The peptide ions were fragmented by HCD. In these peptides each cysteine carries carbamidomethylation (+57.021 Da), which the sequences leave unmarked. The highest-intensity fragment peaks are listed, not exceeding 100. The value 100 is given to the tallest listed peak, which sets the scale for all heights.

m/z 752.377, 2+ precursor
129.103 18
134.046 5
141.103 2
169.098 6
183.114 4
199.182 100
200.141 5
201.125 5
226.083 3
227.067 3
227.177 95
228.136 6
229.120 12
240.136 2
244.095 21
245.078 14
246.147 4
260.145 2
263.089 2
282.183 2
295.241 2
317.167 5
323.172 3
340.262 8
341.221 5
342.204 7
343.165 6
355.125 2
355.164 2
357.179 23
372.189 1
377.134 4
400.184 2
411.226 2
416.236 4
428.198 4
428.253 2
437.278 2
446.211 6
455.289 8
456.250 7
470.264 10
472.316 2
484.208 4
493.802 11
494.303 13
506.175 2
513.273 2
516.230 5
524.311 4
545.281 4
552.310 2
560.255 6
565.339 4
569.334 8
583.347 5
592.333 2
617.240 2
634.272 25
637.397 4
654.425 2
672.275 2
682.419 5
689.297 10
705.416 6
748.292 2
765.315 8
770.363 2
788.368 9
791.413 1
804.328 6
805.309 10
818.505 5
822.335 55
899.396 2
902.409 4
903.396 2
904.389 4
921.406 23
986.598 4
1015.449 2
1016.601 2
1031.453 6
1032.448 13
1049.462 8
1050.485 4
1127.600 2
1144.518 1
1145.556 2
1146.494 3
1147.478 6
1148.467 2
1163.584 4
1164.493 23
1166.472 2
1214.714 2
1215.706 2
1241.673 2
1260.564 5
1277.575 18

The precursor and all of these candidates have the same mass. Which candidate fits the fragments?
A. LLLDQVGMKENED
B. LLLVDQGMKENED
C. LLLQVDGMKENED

A, peptide LLLDQVGMKENED.

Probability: 99%
Marked peaks: {"134.05": "y1", "263.09": "y2", "377.13": "y3", "506.18": "y4", "634.27": "y5", "765.32": "y6", "822.34": "y7", "921.41": "y8", "1049.46": "y9", "1164.49": "y10", "1277.58": "y11", "227.18": "b2", "340.26": "b3", "455.29": "b4", "583.35": "b5", "682.42": "b6", "1241.67": "b11", "245.08": "y2-H2O", "617.24": "y5-NH3", "748.29": "y6-NH3", "804.33": "y7-H2O", "805.31": "y7-NH3", "903.40": "y8-H2O", "1031.45": "y9-H2O", "1032.45": "y9-NH3", "516.23": "y9-H2O^2", "437.28": "b4-H2O", "565.34": "b5-H2O", "199.18": "a2", "654.43": "a6", "200.14": "internal-QV-CO", "201.13": "internal-LD-CO", "228.14": "internal-QV", "229.12": "internal-LD", "244.10": "internal-DQ", "260.15": "internal-MK", "317.17": "internal-GMK", "342.20": "internal-LLD", "343.17": "internal-DQV", "357.18": "internal-LDQ", "372.19": "internal-KEN", "400.18": "internal-DQVG", "416.24": "internal-VGMK", "446.21": "internal-GMKE", "456.25": "internal-LDQV", "470.26": "internal-LLDQ"}